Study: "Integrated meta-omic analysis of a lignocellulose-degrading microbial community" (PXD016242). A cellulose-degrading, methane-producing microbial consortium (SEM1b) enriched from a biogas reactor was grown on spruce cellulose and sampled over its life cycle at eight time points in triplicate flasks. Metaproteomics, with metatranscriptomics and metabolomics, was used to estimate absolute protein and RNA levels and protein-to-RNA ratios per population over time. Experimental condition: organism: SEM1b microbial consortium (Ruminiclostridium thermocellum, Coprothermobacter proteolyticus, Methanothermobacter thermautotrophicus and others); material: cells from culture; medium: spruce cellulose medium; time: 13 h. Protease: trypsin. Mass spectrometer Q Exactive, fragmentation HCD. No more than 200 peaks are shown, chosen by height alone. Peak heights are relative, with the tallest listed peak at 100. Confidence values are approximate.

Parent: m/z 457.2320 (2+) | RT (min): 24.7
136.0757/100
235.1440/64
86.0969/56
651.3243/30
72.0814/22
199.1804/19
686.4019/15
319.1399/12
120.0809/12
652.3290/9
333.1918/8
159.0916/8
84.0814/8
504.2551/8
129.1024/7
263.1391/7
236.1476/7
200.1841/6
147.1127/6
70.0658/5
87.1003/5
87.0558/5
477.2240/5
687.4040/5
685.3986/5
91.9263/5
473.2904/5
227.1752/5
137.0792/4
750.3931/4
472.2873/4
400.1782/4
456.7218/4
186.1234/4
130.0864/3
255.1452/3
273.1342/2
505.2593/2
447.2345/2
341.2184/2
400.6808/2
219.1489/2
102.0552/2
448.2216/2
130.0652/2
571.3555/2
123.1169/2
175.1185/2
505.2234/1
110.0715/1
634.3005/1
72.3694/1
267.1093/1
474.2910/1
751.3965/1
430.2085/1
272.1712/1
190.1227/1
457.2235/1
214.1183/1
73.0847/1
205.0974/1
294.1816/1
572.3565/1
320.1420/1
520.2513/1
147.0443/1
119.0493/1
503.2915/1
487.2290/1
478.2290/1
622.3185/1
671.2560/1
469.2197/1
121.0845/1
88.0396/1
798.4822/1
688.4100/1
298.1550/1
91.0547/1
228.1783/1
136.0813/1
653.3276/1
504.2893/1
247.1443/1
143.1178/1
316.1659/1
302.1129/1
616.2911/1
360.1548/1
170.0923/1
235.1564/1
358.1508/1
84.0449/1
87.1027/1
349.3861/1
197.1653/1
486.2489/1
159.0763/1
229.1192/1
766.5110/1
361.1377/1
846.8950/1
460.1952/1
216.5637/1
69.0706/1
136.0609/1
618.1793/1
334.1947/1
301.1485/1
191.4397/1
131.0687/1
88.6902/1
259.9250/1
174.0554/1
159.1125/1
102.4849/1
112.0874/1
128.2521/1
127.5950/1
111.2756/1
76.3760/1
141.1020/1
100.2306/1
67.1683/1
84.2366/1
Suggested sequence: YVFGNWK
Confidence: very high, 99%
Elemental formula: C46H60N10O10 | Theoretical neutral mass: 912.4494 Da | Error: +0.1 ppm | Matched intensity: 62% | Backbone bonds with an ion: 6 of 6 | From protein: Triosephosphate isomerase (tpiA, B5Y8I1) | Species: Coprothermobacter proteolyticus | Precursor neutral mass: 912.449 Da
Fragment annotation:
147.11 → y1 +K
333.19 → y2 +W
447.23 → y3 +N
504.26 → y4 +G
651.32 → y5 +F
750.39 → y6 +V
263.14 → b2 +YV
129.10 → y1-18
130.09 → y1-17
316.17 → y2-17
430.21 → y3-17
486.25 → y4-18
487.23 → y4-17
634.30 → y5-17
235.14 → a2
448.22 → parent-18^2+
205.10 → FG internal
219.15 → VF-28 internal
247.14 → VF internal
319.14 → FGN internal
358.15 → GNW internal
72.08 → immonium V
84.08 → immonium K-17
87.06 → immonium N
120.08 → immonium F
136.08 → immonium Y
159.09 → immonium W
73.08 → immonium V 13C
121.08 → immonium F 13C
137.08 → immonium Y 13C
236.15 → a2 13C
320.14 → FGN internal 13C
334.19 → y2 13C
505.26 → y4 13C
652.33 → y5 13C
653.33 → y5 13C2
751.40 → y6 13C
Probable second peptide in the scan: LINVSLPR/2 at m/z 456.29, with y1 175.12, b2 227.18, y2 272.17, b3 341.22, y4 472.29, y5 571.36, y6 685.40, y7 798.48